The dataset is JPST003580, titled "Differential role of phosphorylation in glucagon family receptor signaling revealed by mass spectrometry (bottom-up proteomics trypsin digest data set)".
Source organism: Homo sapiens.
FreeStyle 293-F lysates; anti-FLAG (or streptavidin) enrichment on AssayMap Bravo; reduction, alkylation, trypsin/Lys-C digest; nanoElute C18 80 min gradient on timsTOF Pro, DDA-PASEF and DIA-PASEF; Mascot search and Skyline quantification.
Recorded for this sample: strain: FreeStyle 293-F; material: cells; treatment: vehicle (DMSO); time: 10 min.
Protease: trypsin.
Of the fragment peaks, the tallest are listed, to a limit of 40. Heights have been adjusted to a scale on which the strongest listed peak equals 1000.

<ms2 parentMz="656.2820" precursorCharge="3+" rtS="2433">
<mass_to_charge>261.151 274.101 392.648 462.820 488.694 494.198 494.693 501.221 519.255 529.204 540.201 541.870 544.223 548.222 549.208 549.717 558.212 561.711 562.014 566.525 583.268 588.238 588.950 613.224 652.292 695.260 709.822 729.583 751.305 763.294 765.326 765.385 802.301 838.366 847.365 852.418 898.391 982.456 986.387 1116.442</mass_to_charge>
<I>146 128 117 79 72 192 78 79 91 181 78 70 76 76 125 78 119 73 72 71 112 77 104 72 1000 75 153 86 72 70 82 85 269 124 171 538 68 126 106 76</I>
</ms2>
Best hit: [Carbamidomethyl]-DTFEHDPSESIDEFNK
Certainty: 35%
Measured neutral mass: 1965.824 Da
Assigned peaks:
| m/z | ion |
|---|---|
| 261.15 | y2 |
| 274.10 | b2 |
| 392.65 | b6-H2O++ |
| 519.26 | y4-H2O |
| 529.20 | internal-FEHD |
| 549.21 | b9-H2O++ |
| 558.21 | b9++ |
| 583.27 | y10++ |
| 652.29 | y5 |
| 765.33 | y13-NH3++ |
| 765.39 | y6 |
| 802.30 | b6 |
| 838.37 | y14-H2O++ |
| 847.37 | y14++ |
| 852.42 | y7 |
| 986.39 | b8 |